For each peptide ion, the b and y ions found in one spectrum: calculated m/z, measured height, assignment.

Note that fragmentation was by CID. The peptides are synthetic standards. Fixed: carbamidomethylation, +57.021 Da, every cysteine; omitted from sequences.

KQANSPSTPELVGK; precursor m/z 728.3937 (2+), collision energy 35
{"mz": 204.134, "int": 2} <y2+>
{"mz": 257.161, "int": 3} <b2+>
{"mz": 303.203, "int": 12} <y3+>
{"mz": 328.198, "int": 3} <b3+>
{"mz": 416.287, "int": 13} <y4+>
{"mz": 442.241, "int": 3} <b4+>
{"mz": 464.261, "int": 4} <y9++>
{"mz": 520.754, "int": 5} <b10++>
{"mz": 529.273, "int": 13} <b5+>
{"mz": 545.329, "int": 2} <y5+>
{"mz": 577.296, "int": 7} <b11++>
{"mz": 600.317, "int": 3} <y12++>
{"mz": 626.326, "int": 7} <b6+>
{"mz": 642.382, "int": 54} <y6+>
{"mz": 655.341, "int": 45} <b13++>
{"mz": 664.346, "int": 29} <y13++>
{"mz": 713.358, "int": 7} <b7+>
{"mz": 743.430, "int": 9} <y7+>
{"mz": 814.405, "int": 29} <b8+>
{"mz": 830.462, "int": 7} <y8+>
{"mz": 927.515, "int": 100} <y9+>
{"mz": 1014.547, "int": 34} <y10+>
{"mz": 1040.501, "int": 23} <b10+>
{"mz": 1128.589, "int": 24} <y11+>
{"mz": 1153.585, "int": 25} <b11+>
{"mz": 1199.627, "int": 48} <y12+>
{"mz": 1252.653, "int": 42} <b12+>
{"mz": 1309.675, "int": 10} <b13+>
{"mz": 1327.685, "int": 13} <y13+>

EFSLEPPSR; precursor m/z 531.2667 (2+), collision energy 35
{"mz": 277.118, "int": 3} <b2+>
{"mz": 359.204, "int": 2} <y3+>
{"mz": 364.150, "int": 1} <b3+>
{"mz": 393.211, "int": 2} <y7++>
{"mz": 456.257, "int": 100} <y4+>
{"mz": 477.234, "int": 3} <b4+>
{"mz": 585.299, "int": 18} <y5+>
{"mz": 606.277, "int": 16} <b5+>
{"mz": 698.383, "int": 5} <y6+>
{"mz": 785.415, "int": 10} <y7+>

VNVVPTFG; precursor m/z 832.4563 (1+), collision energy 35
{"mz": 313.187, "int": 5} <b3+>
{"mz": 412.255, "int": 6} <b4+>
{"mz": 421.208, "int": 100} <y4+>
{"mz": 520.277, "int": 5} <y5+>
{"mz": 610.356, "int": 4} <b6+>
{"mz": 619.345, "int": 1} <y6+>
{"mz": 757.424, "int": 35} <b7+>

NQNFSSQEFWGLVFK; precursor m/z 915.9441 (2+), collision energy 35
{"mz": 294.181, "int": 17} <y2+>
{"mz": 357.152, "int": 8} <b3+>
{"mz": 393.250, "int": 24} <y3+>
{"mz": 504.220, "int": 27} <b4+>
{"mz": 506.334, "int": 8} <y4+>
{"mz": 563.355, "int": 53} <y5+>
{"mz": 591.252, "int": 7} <b5+>
{"mz": 678.284, "int": 3} <b6+>
{"mz": 737.872, "int": 2} <y12++>
{"mz": 749.434, "int": 44} <y6+>
{"mz": 794.893, "int": 6} <y13++>
{"mz": 806.343, "int": 6} <b7+>
{"mz": 858.923, "int": 13} <y14++>
{"mz": 896.503, "int": 32} <y7+>
{"mz": 935.385, "int": 7} <b8+>
{"mz": 1025.546, "int": 37} <y8+>
{"mz": 1082.454, "int": 12} <b9+>
{"mz": 1153.604, "int": 25} <y9+>
{"mz": 1240.636, "int": 53} <y10+>
{"mz": 1268.533, "int": 18} <b10+>
{"mz": 1325.555, "int": 6} <b11+>
{"mz": 1327.668, "int": 100} <y11+>
{"mz": 1438.639, "int": 21} <b12+>
{"mz": 1474.737, "int": 38} <y12+>
{"mz": 1537.707, "int": 27} <b13+>
{"mz": 1588.779, "int": 49} <y13+>
{"mz": 1684.775, "int": 7} <b14+>

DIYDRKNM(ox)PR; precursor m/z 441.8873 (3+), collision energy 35
{"mz": 229.118, "int": 4} <b2+>
{"mz": 409.227, "int": 16} <y6++>
{"mz": 466.740, "int": 9} <y7++>
{"mz": 507.209, "int": 2} <b4+>
{"mz": 533.250, "int": 1} <y4+>
{"mz": 548.272, "int": 100} <y8++>

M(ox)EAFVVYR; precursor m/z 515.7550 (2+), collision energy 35
{"mz": 175.119, "int": 4} <y1+>
{"mz": 277.085, "int": 38} <b2+>
{"mz": 338.182, "int": 29} <y2+>
{"mz": 348.122, "int": 54} <b3+>
{"mz": 437.251, "int": 57} <y3+>
{"mz": 495.191, "int": 22} <b4+>
{"mz": 536.319, "int": 55} <y4+>
{"mz": 594.259, "int": 17} <b5+>
{"mz": 683.388, "int": 100} <y5+>
{"mz": 693.328, "int": 11} <b6+>
{"mz": 754.425, "int": 92} <y6+>
{"mz": 856.391, "int": 4} <b7+>
{"mz": 883.467, "int": 6} <y7+>

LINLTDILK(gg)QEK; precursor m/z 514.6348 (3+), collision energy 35
{"mz": 227.175, "int": 7} <b2+>
{"mz": 341.218, "int": 2} <b3+>
{"mz": 380.222, "int": 2} <y5++>
{"mz": 404.214, "int": 2} <y3+>
{"mz": 436.764, "int": 4} <y6++>
{"mz": 544.801, "int": 5} <y8++>
{"mz": 601.343, "int": 4} <y9++>
{"mz": 646.352, "int": 5} <y4+>
{"mz": 658.364, "int": 100} <y10++>
{"mz": 670.377, "int": 3} <b6+>
{"mz": 714.906, "int": 5} <y11++>
{"mz": 759.436, "int": 3} <y5+>
{"mz": 783.461, "int": 2} <b7+>
{"mz": 1088.595, "int": 1} <y8+>

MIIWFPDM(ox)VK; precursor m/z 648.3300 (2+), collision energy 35
{"mz": 245.132, "int": 31} <b2+>
{"mz": 246.181, "int": 8} <y2+>
{"mz": 303.152, "int": 4} <y5++>
{"mz": 358.216, "int": 42} <b3+>
{"mz": 376.686, "int": 4} <y6++>
{"mz": 469.726, "int": 6} <y7++>
{"mz": 508.244, "int": 6} <y4+>
{"mz": 526.268, "int": 73} <y8++>
{"mz": 544.295, "int": 45} <b4+>
{"mz": 582.810, "int": 15} <y9++>
{"mz": 605.296, "int": 92} <y5+>
{"mz": 691.364, "int": 45} <b5+>
{"mz": 752.365, "int": 100} <y6+>
{"mz": 788.416, "int": 2} <b6+>
{"mz": 903.443, "int": 2} <b7+>
{"mz": 938.444, "int": 97} <y7+>
{"mz": 1050.479, "int": 7} <b8+>
{"mz": 1051.528, "int": 63} <y8+>
{"mz": 1149.547, "int": 19} <b9+>
{"mz": 1164.612, "int": 2} <y9+>